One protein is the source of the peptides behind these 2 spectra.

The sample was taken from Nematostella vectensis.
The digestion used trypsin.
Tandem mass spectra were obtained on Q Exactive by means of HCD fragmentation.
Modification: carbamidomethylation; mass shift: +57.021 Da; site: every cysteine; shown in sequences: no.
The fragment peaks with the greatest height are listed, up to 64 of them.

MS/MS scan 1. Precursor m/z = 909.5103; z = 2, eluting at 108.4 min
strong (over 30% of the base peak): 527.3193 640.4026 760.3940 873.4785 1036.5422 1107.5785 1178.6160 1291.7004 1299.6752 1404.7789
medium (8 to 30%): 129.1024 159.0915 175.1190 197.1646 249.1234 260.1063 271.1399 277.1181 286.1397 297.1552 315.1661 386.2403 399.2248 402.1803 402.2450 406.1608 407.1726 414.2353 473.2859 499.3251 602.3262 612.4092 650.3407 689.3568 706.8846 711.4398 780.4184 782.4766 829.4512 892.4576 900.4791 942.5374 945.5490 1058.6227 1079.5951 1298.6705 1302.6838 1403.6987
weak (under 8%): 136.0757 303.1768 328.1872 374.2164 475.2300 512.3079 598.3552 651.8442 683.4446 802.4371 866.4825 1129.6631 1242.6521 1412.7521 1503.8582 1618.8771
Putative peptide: KADVLLAAYLASEVAQR (almost certain, 99%)
Identified fragments: imm Y (136.0757); y1 (175.1190); int. ADV (286.1397); b3-H2O (297.1552); y2 (303.1768); b3 (315.1661); int. DVL (328.1872); y3 (374.2164); a4 (386.2403); int. ADVL (399.2248); b4 (414.2353); y4 (473.2859); a5 (499.3251); b5 (527.3193); y5 (602.3262); a6 (612.4092); b6 (640.4026); a7 (683.4446); y6 (689.3568); b7 (711.4398); y7 (760.3940); b8 (782.4766); y8 (873.4785); b9 (945.5490); y9 (1036.5422); b10 (1058.6227); y10 (1107.5785); b11 (1129.6631); y11 (1178.6160); y12 (1291.7004); y13 (1404.7789); y14 (1503.8582); y15 (1618.8771)
Likely interfering peptide: MQFLGYHLNIAEVGAR, charge 2, m/z 909.97; its peaks: b2 (260.1063); y4 (402.2450); b3 (407.1726); y8 (829.4512); y9 (942.5374); y10 (1079.5951); y11 (1242.6521); y12 (1299.6752)

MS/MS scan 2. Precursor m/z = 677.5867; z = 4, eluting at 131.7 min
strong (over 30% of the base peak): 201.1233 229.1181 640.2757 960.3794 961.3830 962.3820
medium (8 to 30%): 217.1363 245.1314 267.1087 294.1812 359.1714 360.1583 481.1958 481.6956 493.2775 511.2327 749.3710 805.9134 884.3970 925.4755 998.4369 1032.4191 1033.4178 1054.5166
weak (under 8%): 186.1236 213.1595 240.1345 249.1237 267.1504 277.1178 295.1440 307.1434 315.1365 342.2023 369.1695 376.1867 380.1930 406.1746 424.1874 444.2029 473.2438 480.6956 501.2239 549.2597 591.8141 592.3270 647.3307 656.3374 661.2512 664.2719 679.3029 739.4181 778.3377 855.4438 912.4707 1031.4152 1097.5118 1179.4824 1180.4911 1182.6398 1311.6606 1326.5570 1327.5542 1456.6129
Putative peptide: HELMEPFNVLWEKEGEFVAQFK (almost certain, 99%)
Identified fragments: b2 (267.1087); y2 (294.1812); int. PFN (359.1714); b6-H2O++ (360.1583); b6++ (369.1695); int. EFV (376.1867); b3 (380.1930); y4 (493.2775); b4 (511.2327); b9++ (549.2597); y10++ (591.8141); b5 (640.2757); y11-H2O++ (647.3307); y11++ (656.3374); y6 (739.4181); y12++ (749.3710); y13++ (805.9134); y14++ (855.4438); b7 (884.3970); y15++ (912.4707); y8 (925.4755); b8 (998.4369); y9 (1054.5166); b9 (1097.5118); y11 (1311.6606)

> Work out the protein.
Peptidase M24 domain-containing protein (NEMVEDRAFT_v1g171629, A7SKM1).

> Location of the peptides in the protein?
KADVLLAAYLASEVAQR (143-159), HELMEPFNVLWEKEGEFVAQFK (302-323).

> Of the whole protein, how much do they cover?
They cover 10% of the protein, 39 of its 397 residues.